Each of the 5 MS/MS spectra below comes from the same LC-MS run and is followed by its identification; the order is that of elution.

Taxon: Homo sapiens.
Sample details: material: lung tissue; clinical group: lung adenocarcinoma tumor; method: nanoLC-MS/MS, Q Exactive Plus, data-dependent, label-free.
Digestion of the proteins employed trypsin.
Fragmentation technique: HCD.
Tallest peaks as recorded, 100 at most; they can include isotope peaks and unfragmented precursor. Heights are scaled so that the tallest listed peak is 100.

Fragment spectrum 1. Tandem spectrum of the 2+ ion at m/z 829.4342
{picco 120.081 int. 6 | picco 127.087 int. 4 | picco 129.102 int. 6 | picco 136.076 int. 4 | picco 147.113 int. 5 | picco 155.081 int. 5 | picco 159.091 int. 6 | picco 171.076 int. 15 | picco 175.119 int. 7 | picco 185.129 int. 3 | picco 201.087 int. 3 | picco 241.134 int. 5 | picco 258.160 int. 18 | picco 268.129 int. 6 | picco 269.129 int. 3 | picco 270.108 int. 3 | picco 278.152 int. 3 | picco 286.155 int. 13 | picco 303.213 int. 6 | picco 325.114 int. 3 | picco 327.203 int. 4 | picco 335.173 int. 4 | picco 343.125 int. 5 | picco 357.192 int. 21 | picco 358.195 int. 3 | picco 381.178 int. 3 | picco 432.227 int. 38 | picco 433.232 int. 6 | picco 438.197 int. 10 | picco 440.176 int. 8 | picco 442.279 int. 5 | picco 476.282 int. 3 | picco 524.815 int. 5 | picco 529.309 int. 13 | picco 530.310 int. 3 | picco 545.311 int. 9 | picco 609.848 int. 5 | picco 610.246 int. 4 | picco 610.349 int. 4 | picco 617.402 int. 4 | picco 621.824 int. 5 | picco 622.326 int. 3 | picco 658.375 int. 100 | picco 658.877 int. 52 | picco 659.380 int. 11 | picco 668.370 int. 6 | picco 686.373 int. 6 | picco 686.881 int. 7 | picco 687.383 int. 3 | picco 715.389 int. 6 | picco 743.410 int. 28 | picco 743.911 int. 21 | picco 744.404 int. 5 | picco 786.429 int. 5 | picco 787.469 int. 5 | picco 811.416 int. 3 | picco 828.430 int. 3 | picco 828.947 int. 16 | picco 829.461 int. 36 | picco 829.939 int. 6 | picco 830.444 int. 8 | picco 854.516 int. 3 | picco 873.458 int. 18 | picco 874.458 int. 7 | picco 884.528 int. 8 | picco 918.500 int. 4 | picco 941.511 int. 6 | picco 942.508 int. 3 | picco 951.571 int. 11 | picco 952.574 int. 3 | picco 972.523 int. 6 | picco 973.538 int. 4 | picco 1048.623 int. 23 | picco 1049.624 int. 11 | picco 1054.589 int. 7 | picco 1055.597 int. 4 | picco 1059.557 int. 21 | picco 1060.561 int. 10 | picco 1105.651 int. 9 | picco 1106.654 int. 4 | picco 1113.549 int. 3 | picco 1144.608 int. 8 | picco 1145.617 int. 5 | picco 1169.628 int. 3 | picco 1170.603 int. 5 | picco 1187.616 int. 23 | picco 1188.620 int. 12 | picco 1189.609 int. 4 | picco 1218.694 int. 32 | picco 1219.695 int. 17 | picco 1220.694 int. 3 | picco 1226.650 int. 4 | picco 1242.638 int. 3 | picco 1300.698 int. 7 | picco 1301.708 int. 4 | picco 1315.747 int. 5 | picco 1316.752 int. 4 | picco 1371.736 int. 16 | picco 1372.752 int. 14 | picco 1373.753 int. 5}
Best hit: WVAIQSVSAWPEKR with an M+1 precursor (strong)
Species: Homo sapiens | Precursor neutral mass: 1656.854 Da (M+1 peak) | Order taken from the database: W1-V2, P11-E12
Peak annotations:
* 159.09 = W immonium
* 175.12 = y1
* 258.16 = a2
* 286.16 = b2
* 303.21 = y2
* 357.19 = b3
* 358.20 = b3 13C
* 529.31 = y4
* 530.31 = y4 13C
* 686.37 = y12++
* 686.88 = y12++ 13C
* 687.38 = y12++ 13C2
* 715.39 = y5
* 786.43 = y6
* 828.95 = p++
* 873.46 = y7
* 874.46 = y7 13C
* 972.52 = y8
* 1059.56 = y9
* 1060.56 = y9 13C
* 1187.62 = y10
* 1188.62 = y10 13C
* 1300.70 = y11
* 1301.71 = y11 13C
* 1371.74 = y12

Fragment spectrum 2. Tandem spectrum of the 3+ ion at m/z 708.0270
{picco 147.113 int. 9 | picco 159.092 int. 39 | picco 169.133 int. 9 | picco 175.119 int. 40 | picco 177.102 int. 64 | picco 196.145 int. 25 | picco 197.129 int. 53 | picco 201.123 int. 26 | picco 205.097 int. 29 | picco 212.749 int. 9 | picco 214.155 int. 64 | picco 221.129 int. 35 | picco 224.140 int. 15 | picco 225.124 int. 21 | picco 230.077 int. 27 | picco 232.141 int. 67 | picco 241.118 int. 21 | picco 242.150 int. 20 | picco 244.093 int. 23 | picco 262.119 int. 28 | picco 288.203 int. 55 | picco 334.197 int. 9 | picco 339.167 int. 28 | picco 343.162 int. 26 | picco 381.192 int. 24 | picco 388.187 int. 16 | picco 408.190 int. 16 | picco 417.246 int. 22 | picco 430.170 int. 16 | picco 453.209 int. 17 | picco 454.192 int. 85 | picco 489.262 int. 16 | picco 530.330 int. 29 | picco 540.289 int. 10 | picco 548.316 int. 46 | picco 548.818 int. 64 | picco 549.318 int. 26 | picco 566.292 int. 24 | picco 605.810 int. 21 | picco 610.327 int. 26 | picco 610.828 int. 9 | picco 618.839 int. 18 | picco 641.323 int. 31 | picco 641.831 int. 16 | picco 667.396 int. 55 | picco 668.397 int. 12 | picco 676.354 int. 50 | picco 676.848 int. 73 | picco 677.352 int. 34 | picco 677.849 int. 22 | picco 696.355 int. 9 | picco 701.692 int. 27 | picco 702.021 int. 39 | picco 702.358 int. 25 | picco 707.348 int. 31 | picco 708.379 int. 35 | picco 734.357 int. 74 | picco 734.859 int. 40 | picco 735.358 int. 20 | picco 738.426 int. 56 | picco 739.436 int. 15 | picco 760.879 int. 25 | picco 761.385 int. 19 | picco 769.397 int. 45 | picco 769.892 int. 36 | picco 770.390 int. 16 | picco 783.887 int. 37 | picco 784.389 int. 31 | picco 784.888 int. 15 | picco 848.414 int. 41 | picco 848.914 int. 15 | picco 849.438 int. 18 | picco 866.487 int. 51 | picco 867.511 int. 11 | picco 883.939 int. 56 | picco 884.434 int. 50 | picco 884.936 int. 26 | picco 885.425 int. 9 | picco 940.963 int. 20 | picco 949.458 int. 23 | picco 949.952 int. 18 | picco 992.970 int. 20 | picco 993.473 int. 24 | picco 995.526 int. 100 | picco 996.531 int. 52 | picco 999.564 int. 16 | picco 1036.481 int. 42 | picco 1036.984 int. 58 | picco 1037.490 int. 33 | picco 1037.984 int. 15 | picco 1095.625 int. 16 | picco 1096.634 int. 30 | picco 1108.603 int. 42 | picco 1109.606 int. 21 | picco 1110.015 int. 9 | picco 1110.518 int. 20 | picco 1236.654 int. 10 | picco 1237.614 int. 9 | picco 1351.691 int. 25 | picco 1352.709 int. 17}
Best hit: QLNDLWDQIEQAHLELR with an M+1 precursor (strong)
Species: Homo sapiens | Precursor neutral mass: 2121.059 Da (M+1 peak) | Order taken from the database: Q1-L2, N3-L5
Peak annotations:
* 159.09 = W immonium
* 175.12 = y1
* 214.16 = a2
* 224.14 = b2-H2O
* 225.12 = b2-NH3
* 230.08 = internal ND
* 242.15 = b2
* 244.09 = internal DQ
* 288.20 = y2
* 334.20 = y5++
* 339.17 = b3-NH3
* 343.16 = internal LND
* 417.25 = y3
* 430.17 = internal WDQ
* 453.21 = b4-H2O
* 454.19 = b4-NH3
* 489.26 = y8-H2O++
* 530.33 = y4
* 566.29 = b5-H2O
* 610.33 = y10-NH3++
* 610.83 = y10-NH3++ 13C
* 618.84 = y10++
* 667.40 = y5
* 668.40 = y5 13C
* 676.35 = y11++
* 701.69 = p-H2O+++
* 702.02 = p-NH3+++
* 702.36 = p-NH3+++ 13C
* 738.43 = y6
* 739.44 = y6 13C
* 760.88 = y12-NH3++
* 761.39 = y12-NH3++ 13C
* 769.40 = y12++
* 769.89 = y12++ 13C
* 770.39 = y12++ 13C2
* 866.49 = y7
* 995.53 = y8
* 996.53 = y8 13C
* 1108.60 = y9
* 1109.61 = y9 13C
* 1351.69 = y11

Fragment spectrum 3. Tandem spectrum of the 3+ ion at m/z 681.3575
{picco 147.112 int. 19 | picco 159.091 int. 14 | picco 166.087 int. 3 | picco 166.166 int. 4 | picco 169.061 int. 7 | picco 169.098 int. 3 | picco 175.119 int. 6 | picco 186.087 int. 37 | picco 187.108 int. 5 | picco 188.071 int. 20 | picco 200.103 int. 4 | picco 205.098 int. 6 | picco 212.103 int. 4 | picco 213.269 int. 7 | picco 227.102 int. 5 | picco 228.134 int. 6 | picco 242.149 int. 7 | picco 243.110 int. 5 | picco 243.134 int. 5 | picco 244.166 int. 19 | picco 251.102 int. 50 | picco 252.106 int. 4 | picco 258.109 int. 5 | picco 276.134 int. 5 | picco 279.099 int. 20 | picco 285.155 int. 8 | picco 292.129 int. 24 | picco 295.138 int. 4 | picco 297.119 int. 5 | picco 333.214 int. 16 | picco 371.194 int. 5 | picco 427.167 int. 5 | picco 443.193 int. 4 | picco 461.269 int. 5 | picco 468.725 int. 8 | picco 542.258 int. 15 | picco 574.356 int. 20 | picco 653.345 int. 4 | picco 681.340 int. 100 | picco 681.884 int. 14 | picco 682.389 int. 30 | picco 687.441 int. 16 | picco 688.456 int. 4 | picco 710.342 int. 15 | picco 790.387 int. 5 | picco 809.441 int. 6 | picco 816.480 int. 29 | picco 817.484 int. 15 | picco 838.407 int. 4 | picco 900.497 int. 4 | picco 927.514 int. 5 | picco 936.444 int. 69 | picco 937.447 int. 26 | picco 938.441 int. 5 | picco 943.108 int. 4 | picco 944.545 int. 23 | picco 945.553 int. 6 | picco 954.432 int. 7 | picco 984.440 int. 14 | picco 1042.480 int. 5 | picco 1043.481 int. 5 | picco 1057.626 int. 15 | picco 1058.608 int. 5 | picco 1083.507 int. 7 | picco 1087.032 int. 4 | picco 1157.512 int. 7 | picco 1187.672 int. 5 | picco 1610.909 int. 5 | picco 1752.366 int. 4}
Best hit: GQVEQANQELQELIQSVK with an M+1 precursor (strong)
Species: Homo sapiens | Precursor neutral mass: 2041.051 Da (M+1 peak) | Order taken from the database: G1-Q2, E4-Q5, A6-E9, S16-V17
Peak annotations:
* 147.11 = y1
* 169.06 = b2-NH3
* 186.09 = b2
* 285.16 = b3
* 333.21 = y3
* 371.19 = internal QEL
* 461.27 = y4
* 542.26 = b5
* 574.36 = y5
* 687.44 = y6
* 816.48 = y7
* 817.48 = y7 13C
* 927.51 = y8-NH3
* 944.55 = y8
* 945.55 = y8 13C
* 984.44 = b9
* 1057.63 = y9

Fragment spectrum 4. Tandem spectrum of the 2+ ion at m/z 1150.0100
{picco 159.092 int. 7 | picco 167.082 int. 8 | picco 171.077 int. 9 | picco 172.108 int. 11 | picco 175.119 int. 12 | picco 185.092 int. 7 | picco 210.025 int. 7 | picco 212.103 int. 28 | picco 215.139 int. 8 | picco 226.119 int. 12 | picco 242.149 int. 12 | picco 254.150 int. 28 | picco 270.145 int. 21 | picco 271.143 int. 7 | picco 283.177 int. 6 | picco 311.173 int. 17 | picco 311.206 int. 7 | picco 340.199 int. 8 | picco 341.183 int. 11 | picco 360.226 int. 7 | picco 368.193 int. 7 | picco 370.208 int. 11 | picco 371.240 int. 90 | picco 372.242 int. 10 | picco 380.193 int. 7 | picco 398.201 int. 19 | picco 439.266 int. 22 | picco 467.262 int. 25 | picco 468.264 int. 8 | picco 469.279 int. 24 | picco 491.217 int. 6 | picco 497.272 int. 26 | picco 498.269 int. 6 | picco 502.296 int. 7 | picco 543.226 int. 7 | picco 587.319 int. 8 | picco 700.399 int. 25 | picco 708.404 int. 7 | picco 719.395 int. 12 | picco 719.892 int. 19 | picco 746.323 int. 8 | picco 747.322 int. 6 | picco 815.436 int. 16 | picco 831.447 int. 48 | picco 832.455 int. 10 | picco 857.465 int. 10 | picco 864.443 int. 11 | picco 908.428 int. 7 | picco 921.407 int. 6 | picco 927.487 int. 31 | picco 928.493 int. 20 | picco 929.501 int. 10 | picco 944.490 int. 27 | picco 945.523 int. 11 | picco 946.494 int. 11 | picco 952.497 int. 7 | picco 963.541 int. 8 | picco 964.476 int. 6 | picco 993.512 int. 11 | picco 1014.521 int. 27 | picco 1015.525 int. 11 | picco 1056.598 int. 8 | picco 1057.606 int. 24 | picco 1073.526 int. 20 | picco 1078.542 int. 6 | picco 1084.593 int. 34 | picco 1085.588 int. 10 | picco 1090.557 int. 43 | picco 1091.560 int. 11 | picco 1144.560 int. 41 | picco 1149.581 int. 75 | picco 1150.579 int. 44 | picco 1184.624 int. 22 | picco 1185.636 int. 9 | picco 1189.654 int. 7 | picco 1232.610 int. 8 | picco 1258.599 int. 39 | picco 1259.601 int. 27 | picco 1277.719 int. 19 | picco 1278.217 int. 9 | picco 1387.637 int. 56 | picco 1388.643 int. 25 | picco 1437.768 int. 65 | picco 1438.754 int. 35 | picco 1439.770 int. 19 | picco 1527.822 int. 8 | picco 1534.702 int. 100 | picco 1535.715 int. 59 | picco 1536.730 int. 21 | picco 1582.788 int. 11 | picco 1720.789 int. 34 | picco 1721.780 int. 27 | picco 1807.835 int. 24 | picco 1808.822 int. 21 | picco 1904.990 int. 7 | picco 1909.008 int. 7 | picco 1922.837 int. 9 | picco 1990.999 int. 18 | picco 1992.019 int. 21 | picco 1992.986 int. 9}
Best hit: ASAFN[+0.9840]SWFENAEEDLTDPVR (strong)
Precursor mass error: -1.0 ppm | Species: Homo sapiens | Precursor neutral mass: 2298.005 Da | Order taken from the database: A1-F4, T16-D17, P18-V19
Peak annotations:
* 159.09 = W immonium
* 175.12 = y1
* 212.10 = b3-H2O
* 371.24 = y3
* 372.24 = y3 13C
* 587.32 = y5
* 700.40 = y6
* 815.44 = y7
* 944.49 = y8
* 1073.53 = y9
* 1144.56 = y10
* 1258.60 = y11
* 1259.60 = y11 13C
* 1387.64 = y12
* 1388.64 = y12 13C
* 1534.70 = y13
* 1535.72 = y13 13C
* 1536.73 = y13 13C2
* 1720.79 = y14
* 1721.78 = y14 13C
* 1807.84 = y15
* 1922.84 = y16

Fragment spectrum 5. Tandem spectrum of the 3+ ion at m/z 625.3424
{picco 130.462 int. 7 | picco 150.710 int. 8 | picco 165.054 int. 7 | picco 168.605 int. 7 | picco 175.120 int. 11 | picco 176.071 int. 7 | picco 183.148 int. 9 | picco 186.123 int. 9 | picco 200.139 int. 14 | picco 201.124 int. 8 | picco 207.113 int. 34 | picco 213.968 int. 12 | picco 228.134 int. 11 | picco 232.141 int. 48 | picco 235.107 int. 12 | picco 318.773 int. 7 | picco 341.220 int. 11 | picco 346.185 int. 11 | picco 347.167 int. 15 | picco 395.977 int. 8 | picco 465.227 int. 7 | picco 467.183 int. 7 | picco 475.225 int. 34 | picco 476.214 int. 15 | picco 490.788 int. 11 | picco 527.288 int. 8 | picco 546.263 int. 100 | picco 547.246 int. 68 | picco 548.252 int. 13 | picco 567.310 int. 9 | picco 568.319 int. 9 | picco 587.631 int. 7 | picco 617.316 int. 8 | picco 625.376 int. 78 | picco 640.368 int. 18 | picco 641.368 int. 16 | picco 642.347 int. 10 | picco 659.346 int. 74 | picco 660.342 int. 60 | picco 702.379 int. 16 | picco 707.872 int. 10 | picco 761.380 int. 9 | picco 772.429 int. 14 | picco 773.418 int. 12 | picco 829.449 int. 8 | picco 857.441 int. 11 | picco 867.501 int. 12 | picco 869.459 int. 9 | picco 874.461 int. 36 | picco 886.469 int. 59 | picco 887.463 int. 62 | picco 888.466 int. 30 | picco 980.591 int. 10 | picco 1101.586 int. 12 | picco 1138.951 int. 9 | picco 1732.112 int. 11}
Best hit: FSPLTTNLINLLAENGR with an M+1 precursor (strong)
Species: Homo sapiens | Precursor neutral mass: 1873.005 Da (M+1 peak) | Order taken from the database: F1-S2, P3-N7
Peak annotations:
* 175.12 = y1
* 200.14 = internal NL-CO
* 207.11 = a2
* 228.13 = internal NL
* 232.14 = y2
* 235.11 = b2
* 341.22 = internal NLI
* 346.19 = y3
* 475.23 = y4
* 546.26 = y5
* 640.37 = internal PLTTNL
* 641.37 = internal PLTTNL 13C
* 659.35 = y6
* 761.38 = b7
* 772.43 = y7
* 857.44 = b8-NH3
* 869.46 = y8-NH3
* 874.46 = b8
* 886.47 = y8
* 1101.59 = b10